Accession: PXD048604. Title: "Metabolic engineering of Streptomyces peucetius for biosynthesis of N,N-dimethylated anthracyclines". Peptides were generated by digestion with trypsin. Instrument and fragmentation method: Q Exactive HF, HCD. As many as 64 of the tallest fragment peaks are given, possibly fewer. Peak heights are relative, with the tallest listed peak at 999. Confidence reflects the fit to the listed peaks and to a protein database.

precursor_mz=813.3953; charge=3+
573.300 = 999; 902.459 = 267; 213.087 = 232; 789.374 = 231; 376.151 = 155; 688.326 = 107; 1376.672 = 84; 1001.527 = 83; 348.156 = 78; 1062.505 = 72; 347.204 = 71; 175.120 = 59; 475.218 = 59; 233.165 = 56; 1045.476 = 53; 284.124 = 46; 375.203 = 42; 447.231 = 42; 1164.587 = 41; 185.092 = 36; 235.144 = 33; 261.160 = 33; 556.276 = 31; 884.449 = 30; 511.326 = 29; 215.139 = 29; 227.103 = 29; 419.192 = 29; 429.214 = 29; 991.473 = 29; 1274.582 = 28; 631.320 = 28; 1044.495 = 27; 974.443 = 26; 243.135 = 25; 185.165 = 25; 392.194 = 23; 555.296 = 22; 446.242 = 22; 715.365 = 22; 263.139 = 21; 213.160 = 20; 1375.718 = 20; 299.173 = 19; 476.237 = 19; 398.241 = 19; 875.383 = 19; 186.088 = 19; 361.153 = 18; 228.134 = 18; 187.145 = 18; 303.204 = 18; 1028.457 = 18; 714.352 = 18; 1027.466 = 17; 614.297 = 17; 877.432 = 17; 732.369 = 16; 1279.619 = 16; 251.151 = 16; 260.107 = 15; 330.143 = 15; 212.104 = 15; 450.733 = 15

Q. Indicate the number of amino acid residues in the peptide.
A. 22 residues.

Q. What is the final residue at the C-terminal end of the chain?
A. Arginine [R].

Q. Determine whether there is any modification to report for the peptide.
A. Yes: carbamidomethylation on C8.

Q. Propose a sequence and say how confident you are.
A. FLNAGQTC(+57.02)VAPDYVLTDPETAR, secure, 99%

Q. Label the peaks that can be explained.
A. y5 = 573.300; y8 = 902.459; int. PD = 213.087; y7 = 789.374; int. PDY = 376.151; y6 = 688.326; y12 = 1376.672; y9 = 1001.527; b10 = 1062.505; y3 = 347.204; y1 = 175.120; int. PDYV = 475.218; a2 = 233.165; b10-17 = 1045.476; int. APD = 284.124; b3 = 375.203; y10 = 1164.587; int. PD-28 = 185.092; int. YV-28 = 235.144; b2 = 261.160; y5-17 = 556.276; y8-18 = 884.449; int. LT = 215.139; int. PE = 227.103; b4-17 = 429.214; b9 = 991.473; b12 = 1274.582; b6 = 631.320; b10-18 = 1044.495; b9-17 = 974.443; int. VL-28 = 185.165; b4 = 446.242; int. YV = 263.139; int. VL = 213.160; int. LNA = 299.173; int. NA = 186.088; int. TC(+57.02)V = 361.153; int. LN = 228.134; int. LT-28 = 187.145; b7-18 = 714.352; b6-17 = 614.297; b7 = 732.369; y11 = 1279.619; int. C(+57.02)V = 260.107

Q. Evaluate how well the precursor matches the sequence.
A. The error is +2.3 ppm relative to the theoretical m/z of 813.3934.

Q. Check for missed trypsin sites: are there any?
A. Zero missed sites.